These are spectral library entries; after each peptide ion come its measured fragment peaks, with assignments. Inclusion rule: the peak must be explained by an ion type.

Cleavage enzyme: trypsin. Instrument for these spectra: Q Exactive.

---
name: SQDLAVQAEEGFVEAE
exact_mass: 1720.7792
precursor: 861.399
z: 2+
x: [101.072, 102.055, 120.081, 130.050, 148.061, 201.087, 201.123, 216.098, 219.098, 229.118, 299.171, 300.155, 304.166, 330.129, 331.125, 334.139, 348.141, 399.226, 433.208, 444.209, 497.239, 515.250, 596.307, 614.315, 633.290, 742.375, 813.411, 1128.523]
intensity: [11, 27, 84, 21, 100, 34, 21, 38, 81, 55, 12, 43, 12, 25, 73, 14, 13, 16, 12, 19, 21, 42, 12, 29, 14, 12, 13, 23]
ion: ["Imm-Q", "Imm-E", "Imm-F", "y1-18", "y1", "y2-18", "internal DL-28", "b2", "y2", "internal DL", "internal AVQ", "internal DLA", "internal GFV", "y3-18", "b3", "internal EGF", "y3", "internal DLAV", "internal EGFV", "b4", "b5-18", "b5", "b6-18", "b6", "y6-18", "b7", "b8", "b11"]
Probability: 99%

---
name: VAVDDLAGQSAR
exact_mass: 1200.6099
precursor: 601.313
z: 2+
x: [143.118, 157.133, 171.113, 175.119, 185.129, 201.124, 229.119, 246.156, 330.130, 333.188, 518.269, 589.306, 702.391, 817.417, 932.444, 1031.512]
intensity: [66, 12, 88, 66, 11, 28, 10, 13, 23, 10, 65, 91, 43, 52, 100, 54]
ion: ["a2", "internal LA-28", "b2", "y1", "internal LA", "internal DL-28", "internal DL", "y2", "internal VDD", "y3", "y5", "y6", "y7", "y8", "y9", "y10"]
Probability: 99%